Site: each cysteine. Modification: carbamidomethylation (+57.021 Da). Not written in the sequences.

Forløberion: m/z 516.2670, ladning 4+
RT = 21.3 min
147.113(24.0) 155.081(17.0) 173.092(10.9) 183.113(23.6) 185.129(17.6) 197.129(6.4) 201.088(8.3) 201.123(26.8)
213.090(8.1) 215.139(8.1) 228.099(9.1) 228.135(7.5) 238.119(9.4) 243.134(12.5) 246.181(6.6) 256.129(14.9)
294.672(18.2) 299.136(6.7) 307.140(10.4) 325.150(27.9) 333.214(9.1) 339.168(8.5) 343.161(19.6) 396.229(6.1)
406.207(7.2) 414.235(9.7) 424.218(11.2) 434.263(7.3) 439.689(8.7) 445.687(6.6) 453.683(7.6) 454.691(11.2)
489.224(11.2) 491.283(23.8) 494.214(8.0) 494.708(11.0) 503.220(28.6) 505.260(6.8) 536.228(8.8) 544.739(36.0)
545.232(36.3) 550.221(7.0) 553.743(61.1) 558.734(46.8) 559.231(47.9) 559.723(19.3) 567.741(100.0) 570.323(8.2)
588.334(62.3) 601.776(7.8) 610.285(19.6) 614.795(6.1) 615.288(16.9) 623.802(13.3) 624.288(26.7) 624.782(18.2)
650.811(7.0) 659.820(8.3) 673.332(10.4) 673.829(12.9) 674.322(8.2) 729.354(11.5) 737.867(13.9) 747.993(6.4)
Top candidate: SLNVTVKTITPEQQFYR with a potassium ion in place of a proton (+37.956 Da) (unlocalised), probability 40%
Observed mass: 2061.039 Da
Peaks accounted for: 183.113: b2-H2O, 201.123: b2, 243.134: y3^2, 396.229: b4-H2O, 414.235: b4, 445.687: y6-H2O^2, 454.691: y6^2, 494.214: y7-H2O^2, 494.708: y7-NH3^2, 503.220: y7^2, 544.739: y8-H2O^2, 545.232: y8-NH3^2, 553.743: y8^2, 601.776: y9-NH3^2, 610.285: y9^2

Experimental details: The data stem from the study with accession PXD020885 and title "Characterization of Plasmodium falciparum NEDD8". Sample from Saccharomyces cerevisiae. Recorded for this sample: strain: BY4741; material: anti-HA immunoprecipitate of cell lysate; genotype: wild type; treatment: anti-HA immunoprecipitation; medium: YPD; extract: in-gel tryptic digest. The protease used was trypsin. The fragmentation method was HCD, and the measurements were made on Q Exactive HF.